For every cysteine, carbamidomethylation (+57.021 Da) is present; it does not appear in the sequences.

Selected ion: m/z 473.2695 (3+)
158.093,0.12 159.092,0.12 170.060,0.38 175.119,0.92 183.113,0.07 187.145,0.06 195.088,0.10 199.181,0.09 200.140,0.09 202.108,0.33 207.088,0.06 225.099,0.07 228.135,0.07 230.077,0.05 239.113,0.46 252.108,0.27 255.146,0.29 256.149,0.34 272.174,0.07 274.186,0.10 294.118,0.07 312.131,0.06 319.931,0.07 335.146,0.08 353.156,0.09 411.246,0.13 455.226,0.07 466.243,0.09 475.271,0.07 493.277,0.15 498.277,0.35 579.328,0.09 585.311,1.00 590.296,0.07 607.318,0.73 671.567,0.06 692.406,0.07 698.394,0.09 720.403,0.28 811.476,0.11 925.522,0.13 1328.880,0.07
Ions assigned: y1 = 175.119; y2 = 274.186; y3 = 411.246; y4 = 498.277; y5 = 585.311; y6 = 698.394; y7 = 811.476; y8 = 925.522; b4 = 493.277; b5 = 607.318; b6 = 720.403; y1-17 = 158.093; b4-18 = 475.271; b5-17 = 590.296; a5 = 579.328; a6 = 692.406; NL-28 internal = 200.140; SH-18 internal = 207.088; SH internal = 225.099; NL internal = 228.135; TH internal = 239.113; HN internal = 252.108; SSH-18 internal = 294.118; SSH internal = 312.131; THN-18 internal = 335.146; THN internal = 353.156; LTHN internal = 466.243
What it could be:
  (+27.99)-LLTHNLLSSHVR (0.90)
Source protein: Multifunctional methyltransferase subunit TRM112-like protein (Trmt112, Q9DCG9) | Order taken from the database: L1-H4

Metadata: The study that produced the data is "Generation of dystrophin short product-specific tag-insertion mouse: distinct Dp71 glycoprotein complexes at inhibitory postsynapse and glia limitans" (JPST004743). Origin (species): Mus musculus. The peptides result from digestion with trypsin. Which instrument and fragmentation? Q Exactive and HCD.